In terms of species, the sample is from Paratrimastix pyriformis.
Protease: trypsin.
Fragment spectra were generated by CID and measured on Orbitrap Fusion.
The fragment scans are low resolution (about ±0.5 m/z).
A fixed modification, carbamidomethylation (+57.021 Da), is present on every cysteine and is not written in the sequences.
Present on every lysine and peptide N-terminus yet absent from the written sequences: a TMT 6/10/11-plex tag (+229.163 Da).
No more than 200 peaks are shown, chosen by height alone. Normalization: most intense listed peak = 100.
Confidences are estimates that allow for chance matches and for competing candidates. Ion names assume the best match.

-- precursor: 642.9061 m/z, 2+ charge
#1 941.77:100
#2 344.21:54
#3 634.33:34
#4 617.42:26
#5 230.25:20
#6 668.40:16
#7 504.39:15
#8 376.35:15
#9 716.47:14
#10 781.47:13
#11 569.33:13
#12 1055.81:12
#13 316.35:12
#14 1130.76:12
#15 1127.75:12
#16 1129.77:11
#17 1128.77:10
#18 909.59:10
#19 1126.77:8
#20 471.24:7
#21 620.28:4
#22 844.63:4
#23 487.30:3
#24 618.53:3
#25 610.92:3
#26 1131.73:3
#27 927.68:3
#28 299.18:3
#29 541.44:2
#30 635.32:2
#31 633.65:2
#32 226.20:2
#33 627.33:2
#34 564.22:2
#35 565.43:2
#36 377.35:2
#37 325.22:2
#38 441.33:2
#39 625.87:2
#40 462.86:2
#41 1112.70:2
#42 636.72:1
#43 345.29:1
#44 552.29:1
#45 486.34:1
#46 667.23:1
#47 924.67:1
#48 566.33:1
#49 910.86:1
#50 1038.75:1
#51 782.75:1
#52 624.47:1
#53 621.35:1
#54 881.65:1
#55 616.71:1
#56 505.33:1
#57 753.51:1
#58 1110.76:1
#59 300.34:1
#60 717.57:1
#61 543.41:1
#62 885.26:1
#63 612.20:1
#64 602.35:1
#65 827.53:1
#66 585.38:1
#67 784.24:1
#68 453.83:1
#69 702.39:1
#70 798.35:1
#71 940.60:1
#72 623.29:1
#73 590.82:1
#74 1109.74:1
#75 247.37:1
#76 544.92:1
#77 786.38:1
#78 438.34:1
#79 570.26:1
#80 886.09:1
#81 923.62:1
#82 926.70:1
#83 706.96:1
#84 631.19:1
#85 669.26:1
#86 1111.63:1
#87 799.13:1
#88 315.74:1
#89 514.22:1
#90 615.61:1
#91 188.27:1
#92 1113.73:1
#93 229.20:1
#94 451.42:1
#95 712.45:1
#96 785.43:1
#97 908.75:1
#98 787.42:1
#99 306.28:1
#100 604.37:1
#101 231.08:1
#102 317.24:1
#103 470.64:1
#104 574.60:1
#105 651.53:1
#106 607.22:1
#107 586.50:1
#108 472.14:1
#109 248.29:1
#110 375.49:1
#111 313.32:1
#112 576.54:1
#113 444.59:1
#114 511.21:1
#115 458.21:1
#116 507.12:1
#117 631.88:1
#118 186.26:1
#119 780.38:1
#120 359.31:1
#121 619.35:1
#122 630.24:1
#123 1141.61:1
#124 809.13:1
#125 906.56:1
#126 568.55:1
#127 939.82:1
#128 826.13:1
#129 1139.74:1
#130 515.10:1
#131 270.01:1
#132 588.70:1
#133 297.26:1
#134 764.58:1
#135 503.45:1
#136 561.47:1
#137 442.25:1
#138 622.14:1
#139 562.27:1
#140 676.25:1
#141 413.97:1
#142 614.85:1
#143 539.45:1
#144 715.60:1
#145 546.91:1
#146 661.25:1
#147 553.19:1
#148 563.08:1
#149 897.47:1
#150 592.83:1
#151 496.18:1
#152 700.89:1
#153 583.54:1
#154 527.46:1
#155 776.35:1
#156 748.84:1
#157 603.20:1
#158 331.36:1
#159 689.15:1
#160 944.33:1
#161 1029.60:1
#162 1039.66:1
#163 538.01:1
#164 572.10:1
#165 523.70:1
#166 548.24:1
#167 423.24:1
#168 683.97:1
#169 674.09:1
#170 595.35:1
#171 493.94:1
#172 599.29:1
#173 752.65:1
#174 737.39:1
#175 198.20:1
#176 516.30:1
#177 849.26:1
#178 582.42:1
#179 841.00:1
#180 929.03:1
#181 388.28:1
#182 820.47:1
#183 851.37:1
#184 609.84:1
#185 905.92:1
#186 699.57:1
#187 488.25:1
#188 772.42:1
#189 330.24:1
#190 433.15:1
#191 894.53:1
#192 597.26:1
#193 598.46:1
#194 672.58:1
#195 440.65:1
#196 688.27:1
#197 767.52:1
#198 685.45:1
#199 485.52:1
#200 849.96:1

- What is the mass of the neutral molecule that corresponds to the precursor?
  It is 1283.798 Da, since (m/z − 1.00728) × 2 gives that value.

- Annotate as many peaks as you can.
  - a1, 316.35
- b1, 344.21
- y1, 376.35
- y1 isotope, 377.35
- y6++, 471.24
- y2-NH3, 487.30
- y2-NH3 isotope, 488.25
- y2, 504.39
- y2 isotope, 505.33
- a3, 541.44
- b3, 569.33
- b3 isotope, 570.26
- y3, 617.42
- y3 isotope, 618.53
- p-H2O++, 634.33
- b4, 668.40
- b4 isotope, 669.26
- y4, 716.47
- y4 isotope, 717.57
- b5, 781.47
- y5, 844.63
- b6, 909.59
- y6, 941.77

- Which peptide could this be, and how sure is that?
  1. NPQVLQK	confident, 99%